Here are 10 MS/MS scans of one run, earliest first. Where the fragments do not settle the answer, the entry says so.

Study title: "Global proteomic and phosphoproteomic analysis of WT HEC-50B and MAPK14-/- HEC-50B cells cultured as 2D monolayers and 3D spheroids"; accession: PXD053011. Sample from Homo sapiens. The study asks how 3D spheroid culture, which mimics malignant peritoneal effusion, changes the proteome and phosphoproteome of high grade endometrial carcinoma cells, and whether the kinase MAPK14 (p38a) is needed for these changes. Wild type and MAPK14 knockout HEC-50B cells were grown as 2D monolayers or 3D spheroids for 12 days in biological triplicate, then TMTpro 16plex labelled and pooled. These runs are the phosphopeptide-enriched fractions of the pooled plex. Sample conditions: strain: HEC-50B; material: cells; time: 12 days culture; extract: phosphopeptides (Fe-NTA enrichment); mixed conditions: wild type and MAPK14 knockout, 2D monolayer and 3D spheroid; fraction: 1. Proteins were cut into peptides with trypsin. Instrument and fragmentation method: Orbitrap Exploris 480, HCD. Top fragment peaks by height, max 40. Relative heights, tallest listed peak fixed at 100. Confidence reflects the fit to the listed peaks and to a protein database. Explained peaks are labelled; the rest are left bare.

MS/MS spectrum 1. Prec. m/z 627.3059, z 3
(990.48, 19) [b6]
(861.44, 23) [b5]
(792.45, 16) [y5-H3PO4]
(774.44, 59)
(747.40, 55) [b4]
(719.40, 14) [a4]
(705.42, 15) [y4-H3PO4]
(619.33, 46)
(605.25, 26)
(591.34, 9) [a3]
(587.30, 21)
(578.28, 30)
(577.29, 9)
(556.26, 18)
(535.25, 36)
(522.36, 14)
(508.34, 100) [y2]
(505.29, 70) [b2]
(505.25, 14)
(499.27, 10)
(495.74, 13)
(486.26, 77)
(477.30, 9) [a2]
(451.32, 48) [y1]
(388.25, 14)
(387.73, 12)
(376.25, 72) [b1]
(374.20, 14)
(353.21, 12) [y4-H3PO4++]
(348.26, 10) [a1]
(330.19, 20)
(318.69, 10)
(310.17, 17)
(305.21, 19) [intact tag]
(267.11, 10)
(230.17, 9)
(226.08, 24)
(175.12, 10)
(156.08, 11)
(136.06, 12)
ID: [TMTpro]-AENQNESS[Phospho]QGK[TMTpro] (good, 95%)
Chemical formula: C61[13C]14H125N18[15N]4O31P
Neutral mass: 1878.896 Da

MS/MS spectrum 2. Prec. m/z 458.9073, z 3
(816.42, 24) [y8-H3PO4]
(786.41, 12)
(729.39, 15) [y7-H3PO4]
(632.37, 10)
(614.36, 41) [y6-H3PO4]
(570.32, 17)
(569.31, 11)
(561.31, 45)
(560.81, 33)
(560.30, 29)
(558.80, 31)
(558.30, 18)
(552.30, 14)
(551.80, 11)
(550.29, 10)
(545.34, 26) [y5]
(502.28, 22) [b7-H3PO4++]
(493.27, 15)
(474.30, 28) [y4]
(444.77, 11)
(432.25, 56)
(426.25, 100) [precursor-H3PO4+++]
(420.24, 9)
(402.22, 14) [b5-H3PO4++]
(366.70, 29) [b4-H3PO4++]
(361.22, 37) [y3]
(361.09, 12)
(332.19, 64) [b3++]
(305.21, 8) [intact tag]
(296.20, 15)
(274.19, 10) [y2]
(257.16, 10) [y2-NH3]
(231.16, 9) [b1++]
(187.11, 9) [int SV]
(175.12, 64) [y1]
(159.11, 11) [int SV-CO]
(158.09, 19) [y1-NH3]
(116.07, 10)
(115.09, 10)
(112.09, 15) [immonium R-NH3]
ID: [TMTpro]-RSDS[Phospho]AISVR (firm, 98%)
Chemical formula: C47[13C]7H97N16[15N]2O21P
Neutral mass: 1373.700 Da

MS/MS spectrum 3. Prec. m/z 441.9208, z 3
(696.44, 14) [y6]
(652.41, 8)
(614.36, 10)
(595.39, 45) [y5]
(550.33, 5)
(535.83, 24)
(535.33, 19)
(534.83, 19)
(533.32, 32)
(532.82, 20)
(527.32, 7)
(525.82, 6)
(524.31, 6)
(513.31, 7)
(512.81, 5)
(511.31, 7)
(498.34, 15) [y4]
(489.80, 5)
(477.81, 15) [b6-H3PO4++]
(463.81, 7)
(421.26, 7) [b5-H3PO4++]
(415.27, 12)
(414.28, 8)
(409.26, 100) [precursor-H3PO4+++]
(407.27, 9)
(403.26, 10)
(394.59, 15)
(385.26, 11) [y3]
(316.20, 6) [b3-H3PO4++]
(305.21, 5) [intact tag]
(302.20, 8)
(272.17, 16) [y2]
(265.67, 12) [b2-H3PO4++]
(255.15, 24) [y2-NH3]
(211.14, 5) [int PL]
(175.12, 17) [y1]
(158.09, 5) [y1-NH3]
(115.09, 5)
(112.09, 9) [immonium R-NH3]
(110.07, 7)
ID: [TMTpro]-S[Phospho]RTPLLPR (firm, 98%)
Chemical formula: C49[13C]7H100N15[15N]2O17P
Neutral mass: 1322.741 Da

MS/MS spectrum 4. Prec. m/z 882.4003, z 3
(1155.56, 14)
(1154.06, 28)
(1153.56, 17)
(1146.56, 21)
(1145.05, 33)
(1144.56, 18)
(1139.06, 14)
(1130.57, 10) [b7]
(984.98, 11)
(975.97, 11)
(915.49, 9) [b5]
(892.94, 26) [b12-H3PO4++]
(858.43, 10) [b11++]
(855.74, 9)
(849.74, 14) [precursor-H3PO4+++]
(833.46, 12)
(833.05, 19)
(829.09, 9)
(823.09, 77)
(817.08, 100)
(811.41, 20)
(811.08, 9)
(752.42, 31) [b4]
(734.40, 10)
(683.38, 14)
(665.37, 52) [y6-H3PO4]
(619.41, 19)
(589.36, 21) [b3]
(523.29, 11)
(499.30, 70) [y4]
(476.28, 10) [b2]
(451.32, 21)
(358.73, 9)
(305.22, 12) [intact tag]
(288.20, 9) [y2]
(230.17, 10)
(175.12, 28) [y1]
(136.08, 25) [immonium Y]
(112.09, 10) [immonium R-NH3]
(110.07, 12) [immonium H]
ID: [TMTpro]-GNIYYQSYEHRS[Phospho]PS[Phospho]PNIR (good, 95%)
Chemical formula: C104[13C]7H168N30[15N]2O39P2
Neutral mass: 2644.179 Da

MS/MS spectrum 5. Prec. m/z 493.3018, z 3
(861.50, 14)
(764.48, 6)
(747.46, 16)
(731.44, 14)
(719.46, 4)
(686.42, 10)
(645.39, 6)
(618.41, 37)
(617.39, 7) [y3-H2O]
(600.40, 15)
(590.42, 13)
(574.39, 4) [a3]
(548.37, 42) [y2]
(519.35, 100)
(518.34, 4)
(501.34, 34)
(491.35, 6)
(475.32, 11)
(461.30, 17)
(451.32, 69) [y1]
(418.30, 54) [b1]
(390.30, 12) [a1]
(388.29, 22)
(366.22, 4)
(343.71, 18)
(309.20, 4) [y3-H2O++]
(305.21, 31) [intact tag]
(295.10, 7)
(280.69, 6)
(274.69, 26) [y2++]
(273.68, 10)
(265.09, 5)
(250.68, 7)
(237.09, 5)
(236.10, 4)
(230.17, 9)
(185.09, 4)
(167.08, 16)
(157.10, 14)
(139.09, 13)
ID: [TMTpro]-LPSGSPSPK[TMTpro] (good, 90%)
Chemical formula: C54[13C]14H114N12[15N]4O19
Neutral mass: 1476.884 Da

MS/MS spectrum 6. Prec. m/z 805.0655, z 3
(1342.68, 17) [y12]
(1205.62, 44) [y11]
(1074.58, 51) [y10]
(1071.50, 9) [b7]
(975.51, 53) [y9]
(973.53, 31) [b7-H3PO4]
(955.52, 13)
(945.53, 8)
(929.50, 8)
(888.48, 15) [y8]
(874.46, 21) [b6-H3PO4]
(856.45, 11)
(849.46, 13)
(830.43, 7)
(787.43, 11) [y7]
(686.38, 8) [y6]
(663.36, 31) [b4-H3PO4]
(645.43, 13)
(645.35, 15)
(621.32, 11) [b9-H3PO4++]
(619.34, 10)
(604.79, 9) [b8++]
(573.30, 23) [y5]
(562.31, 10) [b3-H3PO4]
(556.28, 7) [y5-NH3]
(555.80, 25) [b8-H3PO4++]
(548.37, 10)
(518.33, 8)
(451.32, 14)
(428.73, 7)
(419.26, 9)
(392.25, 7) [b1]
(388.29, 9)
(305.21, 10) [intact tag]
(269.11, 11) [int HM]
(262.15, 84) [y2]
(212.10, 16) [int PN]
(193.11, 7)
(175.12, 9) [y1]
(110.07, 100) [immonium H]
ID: [TMTpro]-STS[Phospho]TPNVHMVSTTLPVDSR (tentative, 45%); alternatively [TMTpro]-STST[Phospho]PNVHMVSTTLPVDSR (speculative, 30%); alternatively [TMTpro]-ST[Phospho]STPNVHMVSTTLPVDSR (speculative, 20%)
The site of the modification is ambiguous.
Neutral mass: 2412.175 Da

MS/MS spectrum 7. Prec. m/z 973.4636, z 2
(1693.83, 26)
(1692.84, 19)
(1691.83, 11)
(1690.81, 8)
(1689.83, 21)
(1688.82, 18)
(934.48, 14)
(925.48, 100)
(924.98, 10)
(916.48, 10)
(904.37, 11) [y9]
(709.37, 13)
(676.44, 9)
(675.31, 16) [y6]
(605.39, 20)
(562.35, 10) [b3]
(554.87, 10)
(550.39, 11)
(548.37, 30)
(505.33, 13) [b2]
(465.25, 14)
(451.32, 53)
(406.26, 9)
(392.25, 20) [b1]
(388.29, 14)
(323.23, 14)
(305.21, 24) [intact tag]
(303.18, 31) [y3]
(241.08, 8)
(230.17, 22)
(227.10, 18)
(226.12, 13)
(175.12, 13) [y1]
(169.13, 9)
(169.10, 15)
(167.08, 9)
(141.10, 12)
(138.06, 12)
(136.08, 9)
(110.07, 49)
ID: [TMTpro]-SLGLS[Phospho]LSGGDQEDAGR (fair, 65%); alternatively [TMTpro]-SLGLSLS[Phospho]GGDQEDAGR (speculative, 25%)
The site of the modification is ambiguous.
Neutral mass: 1944.913 Da

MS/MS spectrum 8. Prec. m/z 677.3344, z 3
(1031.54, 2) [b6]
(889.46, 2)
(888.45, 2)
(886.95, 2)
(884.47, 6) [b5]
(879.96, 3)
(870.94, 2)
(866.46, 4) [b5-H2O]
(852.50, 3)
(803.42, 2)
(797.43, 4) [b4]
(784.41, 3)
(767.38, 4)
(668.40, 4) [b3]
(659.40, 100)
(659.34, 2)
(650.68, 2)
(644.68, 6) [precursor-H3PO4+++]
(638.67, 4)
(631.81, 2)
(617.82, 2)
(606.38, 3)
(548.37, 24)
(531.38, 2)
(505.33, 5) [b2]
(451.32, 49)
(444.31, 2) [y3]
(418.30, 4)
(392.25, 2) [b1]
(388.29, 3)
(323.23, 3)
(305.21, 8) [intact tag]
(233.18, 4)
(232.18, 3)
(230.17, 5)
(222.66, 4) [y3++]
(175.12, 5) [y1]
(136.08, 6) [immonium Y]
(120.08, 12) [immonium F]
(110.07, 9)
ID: [TMTpro]-SLYESFVSSS[Phospho]DRLR (tentative, 40%); alternatively [TMTpro]-SLYESFVSS[Phospho]SDRLR (speculative, 35%); alternatively [TMTpro]-SLYESFVS[Phospho]SSDRLR (speculative, 25%)
The site of the modification is ambiguous.
Neutral mass: 2028.981 Da

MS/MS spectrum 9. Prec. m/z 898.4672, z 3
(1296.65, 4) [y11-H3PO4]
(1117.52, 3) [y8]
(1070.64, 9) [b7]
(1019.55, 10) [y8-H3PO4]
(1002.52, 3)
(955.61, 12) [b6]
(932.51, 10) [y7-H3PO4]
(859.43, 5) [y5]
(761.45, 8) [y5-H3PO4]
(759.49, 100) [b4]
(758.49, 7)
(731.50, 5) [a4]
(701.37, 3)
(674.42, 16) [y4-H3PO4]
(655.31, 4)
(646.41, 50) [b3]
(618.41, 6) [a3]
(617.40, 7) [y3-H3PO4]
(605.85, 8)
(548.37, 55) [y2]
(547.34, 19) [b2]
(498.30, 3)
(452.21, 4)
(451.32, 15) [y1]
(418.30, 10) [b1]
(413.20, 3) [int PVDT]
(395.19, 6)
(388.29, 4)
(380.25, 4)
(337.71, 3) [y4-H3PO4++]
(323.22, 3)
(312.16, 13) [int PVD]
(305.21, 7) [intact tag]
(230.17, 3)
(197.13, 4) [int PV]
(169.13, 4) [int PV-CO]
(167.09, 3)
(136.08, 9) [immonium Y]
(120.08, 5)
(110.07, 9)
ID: [TMTpro]-IEVLPVDTGAGGYSGNSGS[Phospho]PK[TMTpro] (good, 90%)
Chemical formula: C102[13C]14H188N25[15N]4O41P
Neutral mass: 2692.380 Da

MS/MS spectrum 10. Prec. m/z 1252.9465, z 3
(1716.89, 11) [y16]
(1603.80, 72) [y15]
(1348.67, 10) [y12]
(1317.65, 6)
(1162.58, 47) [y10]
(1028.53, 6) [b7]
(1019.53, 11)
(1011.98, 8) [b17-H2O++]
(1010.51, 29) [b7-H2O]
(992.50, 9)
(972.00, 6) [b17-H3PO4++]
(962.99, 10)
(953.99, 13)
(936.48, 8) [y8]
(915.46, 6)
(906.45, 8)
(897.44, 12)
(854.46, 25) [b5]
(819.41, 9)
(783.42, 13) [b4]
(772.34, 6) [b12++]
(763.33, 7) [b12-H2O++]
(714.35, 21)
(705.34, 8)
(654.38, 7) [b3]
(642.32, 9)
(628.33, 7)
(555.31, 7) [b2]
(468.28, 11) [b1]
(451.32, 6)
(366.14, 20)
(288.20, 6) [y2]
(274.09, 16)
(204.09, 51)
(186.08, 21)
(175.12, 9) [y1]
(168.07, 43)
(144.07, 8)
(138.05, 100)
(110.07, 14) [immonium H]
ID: [TMTpro]-YSVEASSPGHGS[Phospho]PLSSLLPSASVPESMTISELR (tentative, 45%); alternatively [TMTpro]-YSVEASS[Phospho]PGHGSPLSSLLPSASVPESMTISELR (speculative, 30%); alternatively [TMTpro]-YSVEAS[Phospho]SPGHGSPLSSLLPSASVPESMTISELR (speculative, 10%)
The site of the modification is ambiguous.
Neutral mass: 3755.818 Da